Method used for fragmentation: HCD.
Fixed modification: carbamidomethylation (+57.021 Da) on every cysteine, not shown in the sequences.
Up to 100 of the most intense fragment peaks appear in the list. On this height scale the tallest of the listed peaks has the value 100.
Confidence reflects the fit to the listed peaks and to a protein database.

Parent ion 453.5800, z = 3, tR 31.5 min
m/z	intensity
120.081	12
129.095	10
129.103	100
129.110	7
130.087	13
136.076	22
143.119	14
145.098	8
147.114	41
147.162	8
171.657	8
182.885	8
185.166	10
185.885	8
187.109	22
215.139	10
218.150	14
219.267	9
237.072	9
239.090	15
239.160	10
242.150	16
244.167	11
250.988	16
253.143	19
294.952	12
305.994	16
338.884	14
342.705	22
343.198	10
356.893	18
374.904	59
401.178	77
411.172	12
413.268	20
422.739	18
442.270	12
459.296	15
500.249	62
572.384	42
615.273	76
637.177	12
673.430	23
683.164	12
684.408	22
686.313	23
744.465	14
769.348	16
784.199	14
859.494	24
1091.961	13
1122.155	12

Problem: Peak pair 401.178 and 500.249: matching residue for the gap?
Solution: The peaks are 99.071 apart, matching valine (V) with residue mass 99.068.

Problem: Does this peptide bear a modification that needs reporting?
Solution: No.

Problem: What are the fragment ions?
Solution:
y1 +K	147.114
y2 +A	218.150
y4 +QI	459.296
y5 +L	572.384
y6 +T	673.430
y7 +A	744.465
y8 +D	859.494
b3 +RDE	401.178
b4 +V	500.249
b5 +D	615.273
b6 +A	686.313
y1-H2O	129.103
y1-NH3	130.087
y4-NH3	442.270
b7-H2O	769.348
int. TL	215.139
int. LQ	242.150
int. TLQ	343.198

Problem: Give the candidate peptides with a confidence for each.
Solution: RDEVDATLQIAK, 0.99

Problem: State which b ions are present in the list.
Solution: b3, b4, b5 and b6.

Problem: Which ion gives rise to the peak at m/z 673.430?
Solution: You are looking at y6 at m/z 673.430, which corresponds to the last 6 residues (TLQIAK), charge 1+.